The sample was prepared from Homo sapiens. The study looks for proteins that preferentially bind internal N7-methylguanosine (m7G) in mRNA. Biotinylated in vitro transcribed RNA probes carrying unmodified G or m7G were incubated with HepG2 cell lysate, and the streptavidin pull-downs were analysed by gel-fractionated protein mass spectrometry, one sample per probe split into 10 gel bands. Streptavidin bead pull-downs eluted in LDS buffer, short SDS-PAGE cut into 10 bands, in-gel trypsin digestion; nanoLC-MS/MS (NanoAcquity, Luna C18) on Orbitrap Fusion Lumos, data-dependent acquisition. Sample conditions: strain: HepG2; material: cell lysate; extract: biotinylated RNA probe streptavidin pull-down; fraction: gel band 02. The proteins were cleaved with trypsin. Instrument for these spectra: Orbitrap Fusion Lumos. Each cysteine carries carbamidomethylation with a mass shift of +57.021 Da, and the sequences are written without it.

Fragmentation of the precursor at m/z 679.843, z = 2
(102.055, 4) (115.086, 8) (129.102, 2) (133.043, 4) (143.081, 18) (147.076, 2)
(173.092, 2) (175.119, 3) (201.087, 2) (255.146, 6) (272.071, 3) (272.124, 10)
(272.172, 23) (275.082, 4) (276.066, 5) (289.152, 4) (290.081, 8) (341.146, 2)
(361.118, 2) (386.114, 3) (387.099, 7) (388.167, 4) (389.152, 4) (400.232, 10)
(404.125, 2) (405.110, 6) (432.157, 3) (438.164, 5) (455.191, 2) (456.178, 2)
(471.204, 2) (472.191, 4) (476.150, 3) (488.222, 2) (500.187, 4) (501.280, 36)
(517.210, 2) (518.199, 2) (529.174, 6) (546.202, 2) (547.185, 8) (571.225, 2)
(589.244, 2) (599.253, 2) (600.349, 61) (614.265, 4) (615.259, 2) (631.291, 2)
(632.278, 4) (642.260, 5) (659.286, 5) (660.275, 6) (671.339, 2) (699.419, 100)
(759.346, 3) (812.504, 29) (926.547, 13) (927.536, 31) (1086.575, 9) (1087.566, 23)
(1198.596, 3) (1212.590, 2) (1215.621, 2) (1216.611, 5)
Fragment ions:
- E immonium, 102.055
- a2, 115.086
- C(cam) immonium, 133.043
- b2, 143.081
- internal-AE-CO, 173.092
- y1, 175.119
- internal-AE, 201.087
- y2-NH3, 255.146
- internal-EC-H2O, 272.071
- b3, 272.124
- y2, 272.172
- internal-CN(+0.98), 276.066
- internal-EC, 290.081
- internal-AEC, 361.118
- internal-ECN(+0.98)-H2O, 387.099
- internal-CN(+0.98)I, 389.152
- y3, 400.232
- internal-ECN(+0.98), 405.110
- b4, 432.157
- internal-AECN(+0.98), 476.150
- internal-CN(+0.98)IV, 488.222
- y4, 501.280
- b5-H2O, 529.174
- b5, 547.185
- y5, 600.349
- a6, 632.278
- b6-H2O, 642.260
- b6, 660.275
- p-NH3^2, 671.339
- y6, 699.419
- b7, 759.346
- y7, 812.504
- y8, 927.536
- y9, 1087.566
- y10-H2O, 1198.596
- y10, 1216.611
Shortlist: {"AAECN(+0.98)IVVTQPR": "98%"}
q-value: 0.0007 | Protein match: ATP-dependent RNA helicase A (DHX9, Q08211) | Taxon: Homo sapiens | Measured neutral mass: 1357.671 Da